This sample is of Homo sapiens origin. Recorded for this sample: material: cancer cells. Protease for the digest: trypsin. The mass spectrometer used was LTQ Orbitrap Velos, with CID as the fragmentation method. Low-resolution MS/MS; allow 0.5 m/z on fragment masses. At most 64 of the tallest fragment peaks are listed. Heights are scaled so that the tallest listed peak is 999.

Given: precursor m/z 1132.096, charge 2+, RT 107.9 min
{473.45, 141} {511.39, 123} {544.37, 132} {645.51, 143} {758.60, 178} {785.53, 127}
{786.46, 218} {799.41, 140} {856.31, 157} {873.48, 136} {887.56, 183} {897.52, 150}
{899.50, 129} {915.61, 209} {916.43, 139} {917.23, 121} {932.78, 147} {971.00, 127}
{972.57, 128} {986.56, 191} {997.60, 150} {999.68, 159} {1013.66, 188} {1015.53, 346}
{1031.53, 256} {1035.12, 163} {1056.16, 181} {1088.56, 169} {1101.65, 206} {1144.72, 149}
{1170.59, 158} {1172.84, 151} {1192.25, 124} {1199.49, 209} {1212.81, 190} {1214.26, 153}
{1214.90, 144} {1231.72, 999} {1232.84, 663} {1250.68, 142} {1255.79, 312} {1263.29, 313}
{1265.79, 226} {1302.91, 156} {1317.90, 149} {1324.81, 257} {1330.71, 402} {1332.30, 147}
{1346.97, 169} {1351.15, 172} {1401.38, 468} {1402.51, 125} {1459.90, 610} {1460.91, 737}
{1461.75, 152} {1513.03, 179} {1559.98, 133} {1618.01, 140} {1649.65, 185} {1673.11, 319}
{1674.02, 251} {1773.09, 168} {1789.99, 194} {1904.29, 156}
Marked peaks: 473.45 = y4 | 544.37 = y5 | 645.51 = y6 | 758.60 = y7 | 887.56 = y8 | 1015.53 = y9 | 1231.72 = y11 | 1330.71 = y12 | 1459.90 = y13 | 1673.11 = y15 | 1031.53 = b9 | 1144.72 = b10 | 1618.01 = b14 | 1789.99 = b16 | 997.60 = y9-H2O | 1101.65 = y10-NH3 | 785.53 = b7-H2O | 786.46 = b7-NH3 | 915.61 = b8-NH3 | 1013.66 = b9-H2O | 916.43 = b8-NH3 isotope | 1232.84 = y11 isotope | 1674.02 = y15 isotope
Top candidate: SQVQFNVEVLCQELTANIVK with an M+1 precursor
Conf.: 90%
From protein: GRAM domain-containing protein 2B (GRAMD2B, Q96HH9)